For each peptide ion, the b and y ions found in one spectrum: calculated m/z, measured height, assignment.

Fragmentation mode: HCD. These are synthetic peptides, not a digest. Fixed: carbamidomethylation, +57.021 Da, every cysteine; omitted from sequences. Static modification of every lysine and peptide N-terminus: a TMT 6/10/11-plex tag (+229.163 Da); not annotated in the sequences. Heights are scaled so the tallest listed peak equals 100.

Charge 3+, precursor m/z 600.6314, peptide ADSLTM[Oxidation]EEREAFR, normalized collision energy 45
175.12	100	y1
301.21	19	b1
322.19	10	y2
339.69	16	y5++
393.22	30	y3
404.21	35	y6++
416.23	72	b2
468.73	3	y7++
503.27	88	b3
522.27	25	y4
616.35	31	b4
717.40	15	b5

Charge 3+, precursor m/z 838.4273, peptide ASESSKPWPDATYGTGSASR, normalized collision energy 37
175.12	28	y1
262.15	5	y2
301.21	25	b1
333.19	4	y3
388.24	12	b2
420.22	4	y4
477.24	11	y5
517.28	24	b3
524.81	100	b6++
543.25	1	y11++
573.33	15	b7++
578.29	5	y6
591.77	3	y12++
604.31	15	b4
635.31	20	y7
666.37	64	b8++
691.35	16	b5
714.90	2	b9++
772.41	72	b10++
798.37	17	y8
807.93	13	b11++
858.45	14	b12++
899.42	17	y9
911.97	5	y15++
939.99	4	b13++
955.48	4	y16++
968.50	7	b14++
970.46	99	y10
999.00	8	y17++
1019.02	2	b15++
1047.53	2	b16++
1048.60	12	b6
1063.52	2	y18++
1085.49	12	y11
1091.05	2	b17++
1107.04	8	y19++
1170.08	12	b19++
1182.54	81	y12
1331.74	3	b8
1368.62	9	y13
1465.67	46	y14

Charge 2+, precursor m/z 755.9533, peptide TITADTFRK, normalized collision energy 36
331.22	52	b1
376.28	100	y1
390.75	27	y4++
444.30	29	b2
532.38	3	y2
545.35	21	b3
568.32	12	b8++
590.85	5	y8++
616.39	9	b4
731.41	70	b5
780.49	74	y4
832.46	9	b6
895.52	11	y5
966.56	9	y6
979.53	7	b7
1067.60	31	y7
1180.69	27	y8

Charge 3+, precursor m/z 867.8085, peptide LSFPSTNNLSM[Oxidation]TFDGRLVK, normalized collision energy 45
343.25	87	b1
376.28	76	y1
401.28	58	y5++
430.29	100	b2
475.34	33	y2
532.33	15	y7++
577.35	69	b3
582.85	4	y8++
588.43	24	y3
761.44	12	b5
801.55	44	y5
862.49	8	b6
916.58	3	y6
976.53	12	b7
1063.65	8	y7
1090.57	14	b8
1164.69	7	y8

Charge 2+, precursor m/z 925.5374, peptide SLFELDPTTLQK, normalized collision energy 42
317.20	93	b1
376.28	78	y1
430.29	73	b2
504.33	43	y2
577.35	52	b3
617.42	28	y3
706.40	95	b4
718.47	19	y4
819.48	26	b5
916.57	83	y6
934.51	100	b6
1031.59	9	y7
1144.68	5	y8

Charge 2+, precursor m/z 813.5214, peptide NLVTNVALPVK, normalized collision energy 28
344.21	22	b1
376.28	35	y1
457.30	34	b2
475.34	3	y2
556.37	35	b3
572.40	100	y3
657.41	12	b4
685.48	21	y4
756.52	22	y5
771.46	27	b5
855.59	7	y6
870.52	28	b6
941.56	44	b7
969.63	7	y7
1054.65	38	b8
1070.68	19	y8
1151.70	1	b9
1169.75	8	y9
1250.77	4	b10
1282.83	3	y10

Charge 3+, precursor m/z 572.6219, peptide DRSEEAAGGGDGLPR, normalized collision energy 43
175.12	29	y1
251.15	15	b2++
272.17	34	y2
294.67	4	b3++
345.20	36	b1
359.19	22	b4++
385.26	4	y3
423.71	40	b5++
442.28	100	y4
459.23	16	b6++
494.75	12	b7++
500.25	2	y11++
501.30	1	b2
523.26	10	b8++
551.77	9	b9++
557.30	5	y5
580.28	12	b10++
588.33	1	b3
614.33	6	y6
637.79	49	b11++
666.30	31	b12++
671.35	10	y7
686.33	5	y14++
717.37	2	b4
722.85	2	b13++
728.37	28	y8
771.37	2	b14++
799.41	14	y9
846.42	5	b5
870.44	9	y10
917.45	3	b6
999.49	3	y11
1128.53	1	y12
1215.56	2	y13
1274.58	2	b11
1331.60	3	b12